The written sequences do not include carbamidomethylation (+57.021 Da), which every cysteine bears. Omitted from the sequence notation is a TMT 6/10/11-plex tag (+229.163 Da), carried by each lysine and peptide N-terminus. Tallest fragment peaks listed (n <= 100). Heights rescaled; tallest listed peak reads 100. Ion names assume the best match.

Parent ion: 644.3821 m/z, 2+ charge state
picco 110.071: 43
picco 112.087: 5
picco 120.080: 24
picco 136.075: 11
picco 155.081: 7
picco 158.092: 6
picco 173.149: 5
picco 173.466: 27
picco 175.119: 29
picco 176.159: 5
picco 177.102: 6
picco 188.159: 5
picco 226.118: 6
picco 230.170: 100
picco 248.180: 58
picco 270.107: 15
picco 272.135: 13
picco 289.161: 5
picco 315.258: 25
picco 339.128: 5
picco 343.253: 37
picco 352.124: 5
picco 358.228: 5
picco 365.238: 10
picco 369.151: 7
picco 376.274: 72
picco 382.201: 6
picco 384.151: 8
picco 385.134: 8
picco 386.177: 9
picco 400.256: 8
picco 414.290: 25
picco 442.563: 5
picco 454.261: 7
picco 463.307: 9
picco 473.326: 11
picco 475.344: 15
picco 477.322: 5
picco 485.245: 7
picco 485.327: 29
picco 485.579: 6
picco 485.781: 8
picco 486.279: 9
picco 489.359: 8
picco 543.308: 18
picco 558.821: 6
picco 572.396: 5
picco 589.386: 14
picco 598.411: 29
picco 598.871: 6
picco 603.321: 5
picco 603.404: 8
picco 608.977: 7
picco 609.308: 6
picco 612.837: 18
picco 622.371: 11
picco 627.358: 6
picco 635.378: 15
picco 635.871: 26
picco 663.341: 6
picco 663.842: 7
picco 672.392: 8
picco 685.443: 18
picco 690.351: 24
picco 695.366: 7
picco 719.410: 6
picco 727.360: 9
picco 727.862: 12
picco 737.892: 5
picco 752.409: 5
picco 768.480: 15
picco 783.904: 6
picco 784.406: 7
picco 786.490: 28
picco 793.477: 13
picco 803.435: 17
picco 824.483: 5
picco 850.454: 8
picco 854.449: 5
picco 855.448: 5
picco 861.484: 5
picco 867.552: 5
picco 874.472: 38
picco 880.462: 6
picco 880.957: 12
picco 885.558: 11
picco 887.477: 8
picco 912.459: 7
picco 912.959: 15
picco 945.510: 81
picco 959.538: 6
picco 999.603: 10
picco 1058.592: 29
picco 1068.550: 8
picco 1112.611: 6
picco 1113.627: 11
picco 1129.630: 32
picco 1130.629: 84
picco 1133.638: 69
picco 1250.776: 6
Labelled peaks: y1 +R at 175.119, y2 +N at 289.161, y5 +TVN at 603.321, y6 +S at 690.351, y7 +L at 803.435, y8 +A at 874.472, y9 +A at 945.510, b1 +L at 343.253, b2 +A at 414.290, b3 +A at 485.327, b4 +L at 598.411, b5 +S at 685.443, b6 +T at 786.490, b7 +V at 885.558, b8 +N at 999.603, y1-NH3 at 158.092, y2-NH3 at 272.135, y3-NH3 at 386.177, y4-NH3 at 485.245, b6-H2O at 768.480, b7-H2O at 867.552, a1 at 315.258, precursor-H2O 2+ at 635.378, precursor-NH3 2+ at 635.871, R-NH3 immonium at 112.087, whole tag at 230.170
Assignment: LAALSTVNNR
Match confidence: almost certain
Modified residues: only the fixed ones; Elemental formula: C52[13C]4H99N16[15N]O17; Matched intensity: 39%; Source protein: RNA-binding protein VTS1 (CTHT_0027430, G0S749)

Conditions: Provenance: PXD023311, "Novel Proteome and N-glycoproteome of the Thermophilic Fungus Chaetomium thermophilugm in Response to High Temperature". The material is from Thermochaetoides thermophila. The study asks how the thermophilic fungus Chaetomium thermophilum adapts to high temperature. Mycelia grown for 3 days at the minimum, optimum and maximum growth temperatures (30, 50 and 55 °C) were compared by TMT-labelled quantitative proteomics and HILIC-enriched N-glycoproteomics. Recorded for this sample: strain: CGMCC 3.17990; material: mycelium; medium: CCM medium; time: 3 days growth; temperature: 30, 50 and 55 °C mixed in one TMT set; fraction: 17. The proteins underwent trypsin digestion. Instrument = Q Exactive Plus; fragmentation = HCD.